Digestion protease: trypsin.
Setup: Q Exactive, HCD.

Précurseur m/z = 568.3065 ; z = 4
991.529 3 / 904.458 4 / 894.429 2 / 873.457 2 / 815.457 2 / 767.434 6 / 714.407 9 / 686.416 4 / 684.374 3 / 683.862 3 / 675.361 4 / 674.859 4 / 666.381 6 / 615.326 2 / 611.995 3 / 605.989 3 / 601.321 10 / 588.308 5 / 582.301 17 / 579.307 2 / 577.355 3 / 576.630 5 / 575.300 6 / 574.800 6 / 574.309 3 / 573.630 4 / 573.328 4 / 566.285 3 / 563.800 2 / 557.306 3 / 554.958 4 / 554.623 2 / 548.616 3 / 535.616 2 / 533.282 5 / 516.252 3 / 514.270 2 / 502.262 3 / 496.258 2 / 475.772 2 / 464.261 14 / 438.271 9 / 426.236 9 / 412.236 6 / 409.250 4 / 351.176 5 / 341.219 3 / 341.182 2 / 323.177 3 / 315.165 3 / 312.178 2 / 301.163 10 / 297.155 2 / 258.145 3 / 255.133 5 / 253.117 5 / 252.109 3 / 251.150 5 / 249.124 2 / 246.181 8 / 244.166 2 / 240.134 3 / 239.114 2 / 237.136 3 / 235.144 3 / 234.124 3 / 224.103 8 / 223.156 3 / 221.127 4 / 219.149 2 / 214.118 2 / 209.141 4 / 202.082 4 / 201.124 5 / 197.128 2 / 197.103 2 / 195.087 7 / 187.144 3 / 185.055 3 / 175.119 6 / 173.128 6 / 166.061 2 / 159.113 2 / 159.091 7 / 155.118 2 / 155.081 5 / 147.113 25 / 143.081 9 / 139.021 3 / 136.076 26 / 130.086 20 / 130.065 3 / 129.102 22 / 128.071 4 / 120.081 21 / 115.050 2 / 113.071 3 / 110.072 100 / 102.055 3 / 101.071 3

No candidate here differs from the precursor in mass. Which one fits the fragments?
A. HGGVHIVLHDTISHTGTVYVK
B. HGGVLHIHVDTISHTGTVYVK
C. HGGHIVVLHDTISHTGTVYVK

HGGVLHIHVDTISHTGTVYVK, candidate B. Match counts for b and y ions: 19 for A, 22 for B and 18 for C.

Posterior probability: 99%
Fragment matches: 110.072 imm H; 115.050 int. GG; 129.102 y1-H2O+; 130.086 y1-NH3+; 136.076 imm Y; 147.113 y1+; 173.128 int. IS-CO; 195.087 b2+; 201.124 int. IS; 209.141 int. HV-CO; 214.118 int. GGV; 223.156 int. LH-CO; 237.136 int. HV; 239.114 int. HT; 240.134 int. GTV-H2O; 246.181 y2+; 251.150 int. LH; 252.109 b3+; 258.145 int. GTV; 301.163 b6++; 351.176 b4+; 409.250 y3+; 426.236 b8++; 464.261 b5+; 475.772 b9++; 496.258 y9++; 533.282 b10++; 535.616 b15+++; 554.623 b16+++; 554.958 b16+++ 13C; 557.306 y15+++; 563.800 parent-H2O++++; 573.328 a6+; 574.800 b11-H2O++; 575.300 b11-H2O++ 13C; 588.308 b17+++; 601.321 b6+; 666.381 y6+; 674.859 b13-H2O++; 675.361 b13-H2O++ 13C; 683.862 b13++; 714.407 b7+; 767.434 y7+; 991.529 y9+